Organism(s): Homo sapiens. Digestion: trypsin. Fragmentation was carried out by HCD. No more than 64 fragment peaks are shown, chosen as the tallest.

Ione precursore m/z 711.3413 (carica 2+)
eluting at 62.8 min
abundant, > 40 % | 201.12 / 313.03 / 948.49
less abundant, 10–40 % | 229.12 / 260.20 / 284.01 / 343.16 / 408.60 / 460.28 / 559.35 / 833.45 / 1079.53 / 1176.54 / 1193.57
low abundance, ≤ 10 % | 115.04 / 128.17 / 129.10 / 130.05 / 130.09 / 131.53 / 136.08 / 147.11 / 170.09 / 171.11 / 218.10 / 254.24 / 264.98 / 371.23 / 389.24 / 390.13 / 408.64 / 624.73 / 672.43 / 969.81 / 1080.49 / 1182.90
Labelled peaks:
- y1, 147.11
- y2, 260.20
- y3, 389.24
- y4, 460.28
- y5, 559.35
- y6, 672.43
- y10, 1193.57
- b2, 229.12
- y1-18, 129.10
- y1-17, 130.09
- y3-18, 371.23
- y10-17, 1176.54
- a2, 201.12
- internal-VA, 171.11
Proposed sequence: DLN[Deamidated]MDC[Carbamidomethyl]IVAEIK
Posterior probability: 99%
Monoisotopic mass: 1420.6578 Da
Matched intensity: 50%
Bonds covered: 7 of 11
Taxon: Homo sapiens